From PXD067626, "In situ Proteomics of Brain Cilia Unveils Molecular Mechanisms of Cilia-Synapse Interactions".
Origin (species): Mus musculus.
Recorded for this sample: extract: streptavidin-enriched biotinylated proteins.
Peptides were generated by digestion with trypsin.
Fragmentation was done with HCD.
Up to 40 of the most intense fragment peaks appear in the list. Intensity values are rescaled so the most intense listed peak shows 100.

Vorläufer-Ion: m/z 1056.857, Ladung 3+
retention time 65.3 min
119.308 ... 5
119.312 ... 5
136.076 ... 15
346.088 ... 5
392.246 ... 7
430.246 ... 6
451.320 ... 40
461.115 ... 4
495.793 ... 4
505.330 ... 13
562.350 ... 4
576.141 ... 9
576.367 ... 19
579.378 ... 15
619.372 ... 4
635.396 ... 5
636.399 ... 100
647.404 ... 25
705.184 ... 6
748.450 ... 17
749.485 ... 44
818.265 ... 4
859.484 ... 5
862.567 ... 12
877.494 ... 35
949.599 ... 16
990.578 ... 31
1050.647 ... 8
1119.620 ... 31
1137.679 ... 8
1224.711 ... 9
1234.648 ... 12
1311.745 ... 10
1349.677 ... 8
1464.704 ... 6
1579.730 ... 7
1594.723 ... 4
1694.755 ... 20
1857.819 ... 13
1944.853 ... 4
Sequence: [+304.2071]-SIAATELEDDDDDYSSSTSLLGQK[+304.2071]
Confidence: very strong
Backbone bonds with an ion: 23 of 23 | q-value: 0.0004 | Source protein: Splicing factor 3B subunit 1 (Sf3b1, Q99NB9) | Location: 57-80 | Neutral mass: 3167.549 Da | Specificity: one end was not made by the enzyme | Order not fixed by the main ion series: none
Fragment assignments:
y3	636.399
y4	749.485
y1	451.320
b6	877.494
b8	1119.620
b7	990.578
b4	647.404
b13	1694.755
b3	576.367
b5	748.450
y6	949.599
Imm-Y	136.076
y2	579.378
b2	505.330
b14	1857.819
y5	862.567
b9	1234.648
y10	1311.745
y9	1224.711
y8	1137.679
b10	1349.677
y7	1050.647
b1	392.246
b12	1579.730
b11	1464.704
b6-H2O	859.484
DDD internal	346.088
DDDD internal	461.115
y2-NH3	562.350
b15	1944.853
y3-NH3	619.372